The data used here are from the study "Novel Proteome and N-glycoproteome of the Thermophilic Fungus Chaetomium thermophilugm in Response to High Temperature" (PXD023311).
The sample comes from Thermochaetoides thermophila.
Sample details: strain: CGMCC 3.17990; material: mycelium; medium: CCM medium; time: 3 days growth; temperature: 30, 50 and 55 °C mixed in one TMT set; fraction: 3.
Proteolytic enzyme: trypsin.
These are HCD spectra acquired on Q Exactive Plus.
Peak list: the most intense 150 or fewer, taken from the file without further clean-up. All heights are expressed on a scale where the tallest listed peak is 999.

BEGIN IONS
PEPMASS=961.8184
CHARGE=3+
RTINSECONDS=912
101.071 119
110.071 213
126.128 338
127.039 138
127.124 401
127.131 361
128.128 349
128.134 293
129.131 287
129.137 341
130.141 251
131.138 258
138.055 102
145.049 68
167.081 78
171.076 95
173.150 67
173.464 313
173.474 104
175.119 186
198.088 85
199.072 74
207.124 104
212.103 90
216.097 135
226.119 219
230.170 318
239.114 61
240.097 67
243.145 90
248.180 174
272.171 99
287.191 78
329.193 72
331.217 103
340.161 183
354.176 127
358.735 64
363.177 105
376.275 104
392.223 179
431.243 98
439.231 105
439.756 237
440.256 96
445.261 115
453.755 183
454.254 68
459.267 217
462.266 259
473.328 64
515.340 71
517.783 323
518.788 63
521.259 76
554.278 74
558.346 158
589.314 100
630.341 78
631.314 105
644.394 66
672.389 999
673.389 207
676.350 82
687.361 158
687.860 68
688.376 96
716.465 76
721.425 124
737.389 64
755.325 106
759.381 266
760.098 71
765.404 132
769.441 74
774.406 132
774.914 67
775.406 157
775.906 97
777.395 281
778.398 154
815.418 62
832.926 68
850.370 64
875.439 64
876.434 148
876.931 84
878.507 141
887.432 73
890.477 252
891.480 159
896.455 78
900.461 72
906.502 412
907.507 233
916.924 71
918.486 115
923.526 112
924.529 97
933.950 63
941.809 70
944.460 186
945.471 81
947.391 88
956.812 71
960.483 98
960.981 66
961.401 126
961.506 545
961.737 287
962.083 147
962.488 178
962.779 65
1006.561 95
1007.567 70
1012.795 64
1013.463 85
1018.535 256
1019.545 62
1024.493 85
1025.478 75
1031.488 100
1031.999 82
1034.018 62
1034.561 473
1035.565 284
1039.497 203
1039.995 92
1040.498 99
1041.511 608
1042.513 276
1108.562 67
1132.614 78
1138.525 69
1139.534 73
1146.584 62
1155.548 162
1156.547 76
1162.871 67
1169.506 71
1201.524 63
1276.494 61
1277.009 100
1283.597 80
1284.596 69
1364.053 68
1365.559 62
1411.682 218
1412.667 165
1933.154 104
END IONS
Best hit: (tmt)-TNLNPHQPQNVGAQNPGQQGDVQGR - 99%
Mods: a TMT 6/10/11-plex tag on the N-terminus; Elemental formula: C116[13C]4H192N41[15N]O41; Monoisotopic mass: 2882.4335 Da; Error: -0.0 ppm; Explained intensity: 53%; Protein match: Protein-lysine N-methyltransferase EFM4 (EFM4, G0S6J0); Organism: Chaetomium thermophilum; Specificity: one end was not made by the enzyme; Stretches of unproven order: P8-Q9, G20-D21, V22-G24
Assigned peaks: y1 +R at 175.119, y4 +VQG at 459.267, y6 +GD at 631.314, y7 +Q at 759.381, y8 +Q at 887.432, y9 +G at 944.460, y10 +P at 1041.511, y10^2 at 521.259, y11 +N at 1155.548, y12 +Q at 1283.597, y14 +GA at 1411.682, b1 +(tmt)-T at 331.217, b2 +N at 445.261, b3 +L at 558.346, b4 +N at 672.389, b5 +P at 769.441, b6 +H at 906.502, b6^2 at 453.755, b7 +Q at 1034.561, b7^2 at 517.783, b9^2 +PQ at 630.341, b10^2 +N at 687.361, b12^2 +VG at 765.404, y10-NH3 at 1024.493, y11-NH3 at 1138.525, b20-H2O^2 at 1146.584, a4 at 644.394, a6 at 878.507, a7 at 1006.561, internal NP at 212.103, internal QP at 226.119, internal PQN at 340.161, internal QPQ at 354.176, internal PHQ at 363.177, internal NLNP at 439.231, Q immonium at 101.071, H immonium at 110.071, tag ion at 230.170, reporter at 126.128, reporter at 127.124, reporter at 127.131, reporter at 128.128, reporter at 128.134, reporter at 129.131, reporter at 129.137, reporter at 130.141, reporter at 131.138, b6^2 isotope at 454.254, b4 isotope at 673.389, b10^2 isotope at 687.860, b6 isotope at 907.507, y9 isotope at 945.471, a7 isotope at 1007.567, b7 isotope at 1035.565, y10 isotope at 1042.513, y11-NH3 isotope at 1139.534, y11 isotope at 1156.547, y12 isotope at 1284.596